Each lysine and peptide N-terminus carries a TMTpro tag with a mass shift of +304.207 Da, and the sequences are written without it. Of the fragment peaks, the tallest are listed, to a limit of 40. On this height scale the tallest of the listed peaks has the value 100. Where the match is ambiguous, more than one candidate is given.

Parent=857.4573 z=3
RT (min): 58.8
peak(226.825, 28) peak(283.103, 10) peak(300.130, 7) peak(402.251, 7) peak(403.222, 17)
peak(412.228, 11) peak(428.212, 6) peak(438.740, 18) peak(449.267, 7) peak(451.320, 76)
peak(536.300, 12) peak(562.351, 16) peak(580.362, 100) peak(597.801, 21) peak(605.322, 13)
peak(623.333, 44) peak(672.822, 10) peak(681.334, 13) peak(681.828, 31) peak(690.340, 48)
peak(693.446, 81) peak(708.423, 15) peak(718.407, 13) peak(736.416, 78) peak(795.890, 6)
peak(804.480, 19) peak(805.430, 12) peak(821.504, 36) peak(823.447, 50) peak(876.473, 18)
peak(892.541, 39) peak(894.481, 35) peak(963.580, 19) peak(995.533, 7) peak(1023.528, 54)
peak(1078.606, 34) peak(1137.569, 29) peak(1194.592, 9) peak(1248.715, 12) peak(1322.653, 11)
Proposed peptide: GSSSISAENGQGIDAAQLEK (prob. 99%)
Modifications: only the fixed ones; Molecular formula: C95[13C]14H182N26[15N]4O40; Calculated monoisotopic mass: 2569.3481 Da; Precursor error: +0.8 ppm; Backbone bonds with an ion: 17 of 19; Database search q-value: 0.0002; Protein match: Uncharacterized protein (Bd2687, Q6MJT1); Measured neutral mass: 2569.350 Da; Stretches of unproven order: G1-S2, G12-I13
Marked peaks: int(NGQ) = 300.13 | y4-H2O^2 = 402.25 | b2 = 449.27 | y1 = 451.32 | b3 = 536.30 | y2-H2O = 562.35 | y2 = 580.36 | b4-H2O = 605.32 | b4 = 623.33 | y3 = 693.45 | a5 = 708.42 | b5-H2O = 718.41 | b5 = 736.42 | y4-NH3 = 804.48 | b6-H2O = 805.43 | y4 = 821.50 | b6 = 823.45 | b7-H2O = 876.47 | y5 = 892.54 | b7 = 894.48 | y6 = 963.58 | a8 = 995.53 | b8 = 1023.53 | y7 = 1078.61 | b9 = 1137.57 | b10 = 1194.59 | y9 = 1248.72 | b11 = 1322.65

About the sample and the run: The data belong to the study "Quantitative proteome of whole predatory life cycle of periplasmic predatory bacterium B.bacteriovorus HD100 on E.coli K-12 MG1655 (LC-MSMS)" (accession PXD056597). The biological material was derived from Bdellovibrio bacteriovorus HD100. Recorded for this sample: strain: HD100 and K-12 MG1655; material: cell pellet; genotype: wild type; medium: Ca/HEPES buffer. Proteins were subjected to digestion with trypsin. The data come from Orbitrap Fusion Lumos.